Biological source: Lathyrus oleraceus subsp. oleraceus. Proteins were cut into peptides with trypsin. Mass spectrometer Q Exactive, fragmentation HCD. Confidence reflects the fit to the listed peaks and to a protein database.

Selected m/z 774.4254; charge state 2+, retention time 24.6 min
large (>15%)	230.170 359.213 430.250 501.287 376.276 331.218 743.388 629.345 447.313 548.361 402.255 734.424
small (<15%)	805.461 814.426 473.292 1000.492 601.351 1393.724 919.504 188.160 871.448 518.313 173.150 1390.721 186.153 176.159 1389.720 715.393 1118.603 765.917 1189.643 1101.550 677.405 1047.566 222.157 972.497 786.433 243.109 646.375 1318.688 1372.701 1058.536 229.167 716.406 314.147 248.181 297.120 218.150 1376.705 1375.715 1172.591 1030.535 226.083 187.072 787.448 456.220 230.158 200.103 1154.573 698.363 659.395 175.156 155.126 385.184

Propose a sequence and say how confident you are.
[+229.1629]-EAAQNAGETAK[+229.1629]
Est. probability: 99%
Other contenders: n/a

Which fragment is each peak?
mz,ion
376.276,y1
447.313,y2
548.361,y3
677.405,y4
734.424,y5
805.461,y6
919.504,y7
1047.566,y8
1118.603,y9
1189.643,y10
359.213,b1
430.250,b2
501.287,b3
629.345,b4
743.388,b5
814.426,b6
871.448,b7
1000.492,b8
659.395,y4-18
787.448,y6-18
1030.535,y8-17
1154.573,b10-18
331.218,a1
402.255,a2
473.292,a3
601.351,a4
715.393,a5
786.433,a6
972.497,a8
765.917,parent-17^2+
187.072,int GE
200.103,int AQ
243.109,int QN
314.147,int AQN
385.184,int AAQN
230.170,whole tag

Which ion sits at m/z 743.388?
The ion observed at m/z 743.388 is b5. It represents the first 5 residues (EAAQN), charge 1+.

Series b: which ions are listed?
b1, b2, b3, b4, b5, b6, b7 and b8.